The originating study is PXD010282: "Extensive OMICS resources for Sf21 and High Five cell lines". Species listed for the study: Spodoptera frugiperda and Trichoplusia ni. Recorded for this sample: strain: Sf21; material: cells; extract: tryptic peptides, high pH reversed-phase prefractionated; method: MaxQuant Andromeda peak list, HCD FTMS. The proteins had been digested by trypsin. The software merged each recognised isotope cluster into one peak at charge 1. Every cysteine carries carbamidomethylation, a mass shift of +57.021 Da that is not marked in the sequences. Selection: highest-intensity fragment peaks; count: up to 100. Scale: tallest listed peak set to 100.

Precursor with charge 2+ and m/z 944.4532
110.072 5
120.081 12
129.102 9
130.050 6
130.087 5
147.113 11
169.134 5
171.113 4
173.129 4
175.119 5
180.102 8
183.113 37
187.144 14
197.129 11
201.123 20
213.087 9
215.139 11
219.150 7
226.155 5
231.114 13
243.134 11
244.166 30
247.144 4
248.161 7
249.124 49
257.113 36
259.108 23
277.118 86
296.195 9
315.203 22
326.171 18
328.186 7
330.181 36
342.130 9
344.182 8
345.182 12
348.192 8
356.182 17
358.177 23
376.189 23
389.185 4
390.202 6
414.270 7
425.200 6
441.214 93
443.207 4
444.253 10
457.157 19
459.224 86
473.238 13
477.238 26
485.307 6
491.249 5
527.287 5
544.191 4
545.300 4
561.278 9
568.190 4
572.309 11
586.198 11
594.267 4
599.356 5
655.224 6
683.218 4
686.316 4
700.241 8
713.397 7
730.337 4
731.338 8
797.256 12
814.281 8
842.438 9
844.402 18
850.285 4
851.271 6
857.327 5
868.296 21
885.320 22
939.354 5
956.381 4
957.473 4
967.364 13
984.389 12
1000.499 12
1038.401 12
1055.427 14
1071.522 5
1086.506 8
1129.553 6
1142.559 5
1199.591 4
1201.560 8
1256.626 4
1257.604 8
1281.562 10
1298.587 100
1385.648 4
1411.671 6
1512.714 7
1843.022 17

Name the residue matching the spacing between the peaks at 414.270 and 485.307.
The gap is 71.037, which matches alanine (A), residue mass 71.037.

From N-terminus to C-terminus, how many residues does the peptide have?
17 amino acid residues.

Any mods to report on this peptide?
No.

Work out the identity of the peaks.
147.11 [y1 +K] | 244.17 [y2 +P] | 315.20 [y3 +A] | 414.27 [y4 +V] | 485.31 [y5 +A] | 599.36 [y6 +N] | 713.40 [y7 +N] | 842.44 [y8 +E] | 957.47 [y9 +D] | 1086.51 [y10 +E] | 1298.59 [y12 +PD] | 1411.67 [y13 +I] | 1512.71 [y14 +T] | 277.12 [b2 +EF] | 376.19 [b3 +V] | 477.24 [b4 +T] | 129.10 [y1-H2O] | 130.09 [y1-NH3] | 226.16 [y2-H2O] | 1281.56 [y12-NH3] | 259.11 [b2-H2O] | 358.18 [b3-H2O] | 459.22 [b4-H2O] | 572.31 [b5-H2O] | 249.12 [a2] | 348.19 [a3] | 171.11 [AV internal] | 173.13 [VT-CO internal] | 183.11 [VT-H2O internal] | 187.14 [TI-CO internal] | 197.13 [TI-H2O internal] | 201.12 [VT internal] | 213.09 [PD internal] | 215.14 [TI internal] | 219.15 [FV-CO internal] | 247.14 [FV internal] | 326.17 [IPD internal] | 342.13 [PDE internal] | 457.16 [PDED internal] | 586.20 [PDEDE internal] | 700.24 [PDEDEN internal] | 120.08 [immonium F]

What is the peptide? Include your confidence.
EFVTIPDEDENNAVAPK (confidence 99%)

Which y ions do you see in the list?
y1, y2, y3, y4, y5, y6, y7, y8, y9, y10, y12, y13 and y14.

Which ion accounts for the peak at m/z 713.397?
m/z 713.397 corresponds to y7, i.e. the last 7 residues (NNAVAPK), charge 1+.

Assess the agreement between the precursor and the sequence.
Theory gives m/z 944.4522; the error is then +1.1 ppm.

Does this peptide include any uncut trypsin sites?
Missed sites: 0.